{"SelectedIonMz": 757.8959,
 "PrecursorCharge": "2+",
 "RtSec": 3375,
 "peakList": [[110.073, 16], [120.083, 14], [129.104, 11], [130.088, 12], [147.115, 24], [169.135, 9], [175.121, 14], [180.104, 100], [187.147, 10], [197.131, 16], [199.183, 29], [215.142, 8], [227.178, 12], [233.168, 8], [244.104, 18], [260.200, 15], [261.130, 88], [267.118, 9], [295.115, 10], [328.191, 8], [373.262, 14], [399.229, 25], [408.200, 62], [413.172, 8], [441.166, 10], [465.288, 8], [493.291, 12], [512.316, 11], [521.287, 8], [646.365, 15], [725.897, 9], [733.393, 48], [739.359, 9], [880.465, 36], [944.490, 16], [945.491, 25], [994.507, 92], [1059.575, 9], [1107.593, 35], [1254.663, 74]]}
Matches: {"IM(+15.99)FINFSSADVVR": "99%"}
Backbone bonds with an ion: 8 of 12; Precursor neutral mass: 1513.777 Da
Peak assignments: 175.121 y1+ | 373.262 y3+ | 646.365 y6+ | 733.393 y7+ | 880.465 y8+ | 994.507 y9+ | 1107.593 y10+ | 1254.663 y11+ | 261.130 b2+ | 408.200 b3+ | 521.287 b4+ | 197.131 b2-CH4SO+ | 493.291 a4+ | 725.897 p-CH4SO++ | 267.118 internal M(+15.99)F-CO | 295.115 internal M(+15.99)F | 120.083 imm(F)

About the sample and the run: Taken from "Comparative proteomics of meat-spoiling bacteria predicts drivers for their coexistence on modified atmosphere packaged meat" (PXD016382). Sample details: material: bacterial cells; medium: meat simulation medium; time: exponential growth phase. Proteins were digested with trypsin. Acquisition details: instrument Q Exactive HF-X, fragmentation HCD.